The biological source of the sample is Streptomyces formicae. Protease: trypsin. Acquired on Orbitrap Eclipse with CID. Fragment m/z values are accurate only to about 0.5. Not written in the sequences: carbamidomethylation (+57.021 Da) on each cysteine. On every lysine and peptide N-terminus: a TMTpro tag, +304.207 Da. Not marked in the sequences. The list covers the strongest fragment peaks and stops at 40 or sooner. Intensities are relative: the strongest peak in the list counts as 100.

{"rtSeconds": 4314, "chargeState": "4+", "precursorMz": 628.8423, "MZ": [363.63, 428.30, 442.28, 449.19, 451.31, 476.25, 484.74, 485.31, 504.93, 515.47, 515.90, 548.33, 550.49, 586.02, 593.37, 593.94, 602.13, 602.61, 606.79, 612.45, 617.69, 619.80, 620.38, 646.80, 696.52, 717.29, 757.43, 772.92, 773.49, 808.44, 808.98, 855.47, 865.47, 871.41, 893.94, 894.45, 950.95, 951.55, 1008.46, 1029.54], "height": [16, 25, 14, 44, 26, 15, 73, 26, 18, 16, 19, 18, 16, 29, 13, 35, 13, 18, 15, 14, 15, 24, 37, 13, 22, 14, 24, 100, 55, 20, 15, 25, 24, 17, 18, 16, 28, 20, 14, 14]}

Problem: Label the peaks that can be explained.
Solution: y14²⁺ 772.92; b7²⁺ 484.74; b6²⁺ 449.19; y18²⁺ 950.95; y16²⁺ 865.47; y6 757.43; b12²⁺ 696.52; y15²⁺ 808.44; y14³⁺ 515.90; y8²⁺ 504.93; y17²⁺ 893.94; y7 871.41; b4²⁺ 363.63; y8 1008.46; b3 612.45; b1 442.28; b11²⁺ 646.80

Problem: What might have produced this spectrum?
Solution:
1. HGLNGNAPAVGVIHNPWEGLR, probability 99%